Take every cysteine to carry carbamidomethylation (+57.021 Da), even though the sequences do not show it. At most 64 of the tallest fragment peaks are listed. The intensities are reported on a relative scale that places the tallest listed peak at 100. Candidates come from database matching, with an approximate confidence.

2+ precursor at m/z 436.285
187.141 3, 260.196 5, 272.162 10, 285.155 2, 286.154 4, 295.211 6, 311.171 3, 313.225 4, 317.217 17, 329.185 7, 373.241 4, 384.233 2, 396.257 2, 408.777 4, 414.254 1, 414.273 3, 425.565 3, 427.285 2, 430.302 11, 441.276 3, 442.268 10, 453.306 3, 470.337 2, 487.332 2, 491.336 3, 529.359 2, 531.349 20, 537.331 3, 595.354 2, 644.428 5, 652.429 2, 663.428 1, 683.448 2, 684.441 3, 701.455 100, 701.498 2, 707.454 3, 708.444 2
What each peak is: {"260.196": "y2", "317.217": "y3", "430.302": "y4", "531.349": "y5", "644.428": "y6", "701.455": "y7", "442.268": "b5", "683.448": "y7-H2O", "414.273": "a5", "272.162": "int GLT"}
First choice: GLGLTLGIK
Est. probability: 50%
Not ruled out: GLGLTLGLK (50%)
Leucine and isoleucine cannot be told apart here.
Observed mass: 870.555 Da

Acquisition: Sample source (organism): Flavobacterium johnsoniae. Conditions of this sample: medium: CYE medium. The protease used was trypsin. The experiment used timsTOF Pro as its mass spectrometer.